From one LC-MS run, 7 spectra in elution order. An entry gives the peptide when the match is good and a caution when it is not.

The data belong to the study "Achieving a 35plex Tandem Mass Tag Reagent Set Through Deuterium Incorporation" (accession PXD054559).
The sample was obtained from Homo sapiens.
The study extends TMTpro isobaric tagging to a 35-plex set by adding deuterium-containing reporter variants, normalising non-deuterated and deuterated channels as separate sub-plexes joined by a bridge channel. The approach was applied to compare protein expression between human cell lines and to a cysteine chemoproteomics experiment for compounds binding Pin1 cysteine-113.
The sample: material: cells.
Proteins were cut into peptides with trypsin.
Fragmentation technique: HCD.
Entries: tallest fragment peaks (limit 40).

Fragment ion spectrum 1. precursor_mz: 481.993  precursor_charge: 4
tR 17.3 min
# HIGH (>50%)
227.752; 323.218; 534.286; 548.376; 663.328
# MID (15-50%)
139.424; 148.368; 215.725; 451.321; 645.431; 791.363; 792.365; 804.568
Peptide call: [+304.2071]-GGDEEENDEPPK[+304.2071] picked at isotope +1
Certainty: very high, 99%
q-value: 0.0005; Neutral mass: 1923.943 Da (M+1 peak)
Annotated peaks: 323.218 -> y3 2+; 451.321 -> y1; 534.286 -> b3; 548.376 -> y2; 645.431 -> y3; 663.328 -> b4; 792.365 -> b5

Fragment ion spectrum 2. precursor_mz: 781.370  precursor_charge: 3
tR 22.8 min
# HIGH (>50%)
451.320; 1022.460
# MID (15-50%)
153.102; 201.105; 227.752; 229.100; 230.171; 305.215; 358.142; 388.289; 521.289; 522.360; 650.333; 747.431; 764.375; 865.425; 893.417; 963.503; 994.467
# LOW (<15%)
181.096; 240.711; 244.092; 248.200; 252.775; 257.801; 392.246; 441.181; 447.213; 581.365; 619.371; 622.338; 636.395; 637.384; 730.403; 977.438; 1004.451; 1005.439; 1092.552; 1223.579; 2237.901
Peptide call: [+304.2071]-SEENEEPMETDQ[-17.0265]NAK[+304.2071]
Certainty: low, 45%
Other candidates: [+304.2071]-SEENEEPMETDQN[-17.0265]AK[+304.2071] (very low, 30%)
Same sequence; the site is what is uncertain.
Neutral mass: 2341.088 Da
Annotated peaks for the first candidate: 201.105 -> internal PM-CO; 229.100 -> internal PM; 244.092 -> internal EN; 305.215 -> cleaved tag; 358.142 -> internal EPM; 392.246 -> b1; 451.320 -> y1; 521.289 -> b2; 522.360 -> y2; 619.371 -> y3-NH3; 622.338 -> a3; 636.395 -> y3; 650.333 -> b3; 730.403 -> y4-NH3; 747.431 -> y4; 764.375 -> b4; 865.425 -> a5; 893.417 -> b5; 963.503 -> y6; 994.467 -> a6; 1004.451 -> b6-H2O; 1005.439 -> b6-NH3; 1022.460 -> b6; 1092.552 -> y7; 1223.579 -> y8

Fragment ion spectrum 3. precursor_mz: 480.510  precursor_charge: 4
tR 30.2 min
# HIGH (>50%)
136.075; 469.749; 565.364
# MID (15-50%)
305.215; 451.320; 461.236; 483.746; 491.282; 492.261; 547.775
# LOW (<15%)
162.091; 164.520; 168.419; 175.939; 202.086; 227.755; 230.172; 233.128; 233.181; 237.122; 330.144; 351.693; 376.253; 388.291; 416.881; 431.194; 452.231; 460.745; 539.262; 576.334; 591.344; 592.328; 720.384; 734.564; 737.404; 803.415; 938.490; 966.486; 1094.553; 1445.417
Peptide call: [+304.2071]-ADTQT[-18.0106]YQPYNK[+304.2071]
Certainty: high, 85%
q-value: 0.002; Neutral mass: 1918.011 Da
Annotated peaks: 136.075 -> imm Y; 305.215 -> cleaved tag; 376.253 -> b1; 451.320 -> y1; 491.282 -> b2; 565.364 -> y2; 592.328 -> b3; 720.384 -> b4; 803.415 -> b5; 938.490 -> a6; 966.486 -> b6; 1094.553 -> b7

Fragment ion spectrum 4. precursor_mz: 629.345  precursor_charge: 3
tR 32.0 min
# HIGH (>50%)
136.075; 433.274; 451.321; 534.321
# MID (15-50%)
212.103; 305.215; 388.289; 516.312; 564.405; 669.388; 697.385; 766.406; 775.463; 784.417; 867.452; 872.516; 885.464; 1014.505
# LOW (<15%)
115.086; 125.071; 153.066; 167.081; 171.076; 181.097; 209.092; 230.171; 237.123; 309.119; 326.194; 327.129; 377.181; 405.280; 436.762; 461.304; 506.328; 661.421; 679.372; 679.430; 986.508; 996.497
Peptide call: [+304.2071]-QTYSTEPNN[-17.0265]LK[+304.2071]
Certainty: low, 50%
Other candidates: [+304.2071]-QTYSTEPN[-17.0265]NLK[+304.2071] (very low, 20%)
Same sequence; the site is what is uncertain.
Neutral mass: 1885.013 Da
Annotated peaks for the first candidate: 136.075 -> imm Y; 212.103 -> internal PN; 305.215 -> cleaved tag; 309.119 -> internal PNN[-17.0265]; 405.280 -> a1; 433.274 -> b1; 436.762 -> y5 2+; 451.321 -> y1; 506.328 -> a2; 516.312 -> b2-H2O; 534.321 -> b2; 564.405 -> y2; 661.421 -> y3; 669.388 -> a3; 679.372 -> b3-H2O; 697.385 -> b3; 766.406 -> b4-H2O; 775.463 -> y4; 784.417 -> b4; 867.452 -> b5-H2O; 872.516 -> y5; 885.464 -> b5; 986.508 -> a6; 996.497 -> b6-H2O; 1014.505 -> b6

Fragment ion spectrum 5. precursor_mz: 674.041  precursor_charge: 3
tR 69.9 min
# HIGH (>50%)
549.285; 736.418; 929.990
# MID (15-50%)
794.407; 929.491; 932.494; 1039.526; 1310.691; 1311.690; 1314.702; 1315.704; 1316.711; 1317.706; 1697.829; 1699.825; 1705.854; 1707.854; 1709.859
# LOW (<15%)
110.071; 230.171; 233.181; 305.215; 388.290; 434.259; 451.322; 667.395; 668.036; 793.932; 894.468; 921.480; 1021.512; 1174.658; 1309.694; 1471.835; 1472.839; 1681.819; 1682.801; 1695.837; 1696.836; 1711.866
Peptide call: unknown
Neutral mass: 2019.101 Da

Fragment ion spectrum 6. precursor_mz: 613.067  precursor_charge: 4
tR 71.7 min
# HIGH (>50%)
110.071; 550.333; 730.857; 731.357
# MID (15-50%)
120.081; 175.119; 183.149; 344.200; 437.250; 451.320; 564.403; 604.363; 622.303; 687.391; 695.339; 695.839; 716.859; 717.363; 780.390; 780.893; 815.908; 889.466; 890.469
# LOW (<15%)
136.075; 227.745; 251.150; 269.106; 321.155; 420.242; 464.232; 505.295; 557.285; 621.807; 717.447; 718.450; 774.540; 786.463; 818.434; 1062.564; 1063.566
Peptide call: [+304.2071]-DGHLDRDEFAVAMHLVYR picked at isotope +1
Certainty: very high, 99%
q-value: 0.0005; Neutral mass: 2448.239 Da (M+1 peak)
Annotated peaks: 110.071 -> imm H; 120.081 -> imm F; 136.075 -> imm Y; 175.119 -> y1; 251.150 -> internal HL; 269.106 -> internal MH; 321.155 -> y2-NH3; 344.200 -> y5 2+; 420.242 -> b1; 437.250 -> y3; 550.333 -> y4; 557.285 -> b7 2+; 621.807 -> b8 2+; 622.303 -> b8 2+ 13C; 687.391 -> y5; 695.339 -> b9 2+; 695.839 -> b9 2+ 13C; 716.859 -> y12-H2O 2+; 717.363 -> y12-H2O 2+ 13C; 730.857 -> b10 2+; 731.357 -> b10 2+ 13C; 780.390 -> b11 2+; 780.893 -> b11 2+ 13C; 815.908 -> b12 2+; 818.434 -> y6; 889.466 -> y7; 890.469 -> y7 13C

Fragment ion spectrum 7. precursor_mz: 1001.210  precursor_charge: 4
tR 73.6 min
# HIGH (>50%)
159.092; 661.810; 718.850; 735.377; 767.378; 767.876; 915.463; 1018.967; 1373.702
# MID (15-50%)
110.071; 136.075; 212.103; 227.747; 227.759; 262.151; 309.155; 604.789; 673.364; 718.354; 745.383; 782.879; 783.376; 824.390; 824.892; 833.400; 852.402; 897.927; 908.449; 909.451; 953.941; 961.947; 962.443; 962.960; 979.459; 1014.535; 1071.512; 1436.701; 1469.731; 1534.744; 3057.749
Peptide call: [+304.2071]-GGYYYYHNLETQEGGWDEPPNFVQNSM[+15.9949]QLSR picked at isotope +2
Certainty: high, 90%
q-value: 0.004; Neutral mass: 4000.811 Da (M+2 peak)
Annotated peaks: 110.071 -> imm H; 136.075 -> imm Y; 159.092 -> imm W; 212.103 -> internal PN; 262.151 -> y2; 309.155 -> internal PPN; 604.789 -> b7 2+; 661.810 -> b8 2+; 673.364 -> y6-CH4SO; 718.354 -> b9 2+; 718.850 -> y12 2+; 735.377 -> y13-CH4SO 2+; 745.383 -> b4; 767.378 -> y13 2+; 767.876 -> y13 2+ 13C; 782.879 -> b10 2+; 783.376 -> b10 2+ 13C; 824.390 -> b11-H2O 2+; 824.892 -> b11-NH3 2+; 833.400 -> b11 2+; 908.449 -> b5; 909.451 -> b5 13C; 915.463 -> y8-CH4SO; 961.947 -> b13 2+; 962.443 -> y8-NH3; 979.459 -> y8; 1014.535 -> y9-CH4SO; 1018.967 -> b15 2+; 1071.512 -> b6; 1436.701 -> y12